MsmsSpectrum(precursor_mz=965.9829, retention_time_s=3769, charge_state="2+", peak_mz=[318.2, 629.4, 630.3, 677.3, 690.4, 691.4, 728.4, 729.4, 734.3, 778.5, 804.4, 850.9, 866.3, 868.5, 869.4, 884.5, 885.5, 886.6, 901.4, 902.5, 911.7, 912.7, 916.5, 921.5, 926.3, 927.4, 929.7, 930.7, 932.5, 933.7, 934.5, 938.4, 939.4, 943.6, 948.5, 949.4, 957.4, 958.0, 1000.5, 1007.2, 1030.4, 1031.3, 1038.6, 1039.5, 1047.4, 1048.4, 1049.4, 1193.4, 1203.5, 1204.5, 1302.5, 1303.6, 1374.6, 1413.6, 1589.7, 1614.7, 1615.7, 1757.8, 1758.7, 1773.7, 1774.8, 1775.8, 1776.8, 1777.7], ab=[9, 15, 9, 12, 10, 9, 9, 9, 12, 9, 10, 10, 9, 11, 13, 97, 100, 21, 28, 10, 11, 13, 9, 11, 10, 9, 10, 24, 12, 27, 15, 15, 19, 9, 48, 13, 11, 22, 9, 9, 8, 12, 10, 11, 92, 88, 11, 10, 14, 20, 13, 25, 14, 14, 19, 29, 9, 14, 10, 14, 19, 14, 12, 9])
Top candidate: [TMT6plex]-AW[Dioxidation]GNNQDGVVASQPAR
Probability correct: 0.35
Precursor neutral mass: 1929.951 Da
Annotation: y6 (629.4), b4 (690.4), y7 (728.4), b5 (804.4), y9 (884.5), b6 (932.5), b7-NH3 (1030.4), b7 (1047.4), b9 (1203.5), b10 (1302.5)

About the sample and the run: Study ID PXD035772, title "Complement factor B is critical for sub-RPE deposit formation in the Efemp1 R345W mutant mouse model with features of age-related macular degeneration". Species sampled: Mus musculus. Enzymatic digestion was performed using trypsin. Spectra were recorded on Orbitrap Fusion Lumos using CID fragmentation. Low-resolution MS/MS; allow 0.5 m/z on fragment masses.